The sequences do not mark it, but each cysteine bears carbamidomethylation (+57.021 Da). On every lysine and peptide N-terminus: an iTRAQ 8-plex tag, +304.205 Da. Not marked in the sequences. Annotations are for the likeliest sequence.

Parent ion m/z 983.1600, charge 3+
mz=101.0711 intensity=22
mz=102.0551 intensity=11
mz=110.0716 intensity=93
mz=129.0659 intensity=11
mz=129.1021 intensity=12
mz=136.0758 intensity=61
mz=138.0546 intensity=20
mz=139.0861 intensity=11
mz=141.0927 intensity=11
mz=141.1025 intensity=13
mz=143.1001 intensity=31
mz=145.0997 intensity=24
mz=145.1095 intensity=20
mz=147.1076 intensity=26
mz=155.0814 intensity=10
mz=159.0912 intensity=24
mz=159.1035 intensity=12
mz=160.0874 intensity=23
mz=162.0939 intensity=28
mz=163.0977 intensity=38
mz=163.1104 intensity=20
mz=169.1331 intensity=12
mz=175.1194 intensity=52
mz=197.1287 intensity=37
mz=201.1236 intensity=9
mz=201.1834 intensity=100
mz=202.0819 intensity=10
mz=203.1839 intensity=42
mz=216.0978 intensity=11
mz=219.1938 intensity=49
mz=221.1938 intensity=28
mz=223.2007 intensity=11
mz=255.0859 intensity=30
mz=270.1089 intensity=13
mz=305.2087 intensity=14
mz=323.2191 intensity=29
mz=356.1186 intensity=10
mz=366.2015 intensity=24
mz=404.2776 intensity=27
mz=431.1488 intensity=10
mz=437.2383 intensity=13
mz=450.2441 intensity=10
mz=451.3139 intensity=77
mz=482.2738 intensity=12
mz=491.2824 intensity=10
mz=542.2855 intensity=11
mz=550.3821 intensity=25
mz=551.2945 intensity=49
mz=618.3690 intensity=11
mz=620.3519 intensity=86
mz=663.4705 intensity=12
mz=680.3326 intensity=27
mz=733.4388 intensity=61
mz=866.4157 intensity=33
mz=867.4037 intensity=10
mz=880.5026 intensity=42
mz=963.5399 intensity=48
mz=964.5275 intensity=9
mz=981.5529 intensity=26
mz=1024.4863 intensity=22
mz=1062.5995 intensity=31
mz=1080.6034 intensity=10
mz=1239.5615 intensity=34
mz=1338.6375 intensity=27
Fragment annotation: imm Q (101.0711) | imm E (102.0551) | imm W (159.0912) | y1 (175.1194) | internal GGS (202.0819) | cleaved tag (305.2087) | y3 (450.2441) | y4 (551.2945) | b3 (620.3519) | y5 (680.3326) | b4 (733.4388) | y6 (866.4157) | b5 (880.5026) | b6-H2O (963.5399) | b6 (981.5529) | y8 (1024.4863) | b7-H2O (1062.5995) | b7 (1080.6034) | y10 (1239.5615) | y11 (1338.6375)
Ranked matches:
#1 SLDIFTVGGSGDGVVTNSAWETFQR - firm, 99%
PTMs: only the fixed ones
Molecular formula: C123[13C]7H199N34[15N]O43
Monoisotopic mass: 2946.4666 Da
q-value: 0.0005
Precursor neutral mass: 2946.458 Da
Order not fixed by the main ion series: S1-D3, G8-V14, T16-N17, S18-A19, F23-Q24

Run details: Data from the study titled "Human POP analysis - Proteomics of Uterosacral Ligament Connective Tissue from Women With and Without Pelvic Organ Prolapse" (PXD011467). Sample source (organism): Homo sapiens. The proteins had been digested by trypsin. Acquired on Q Exactive.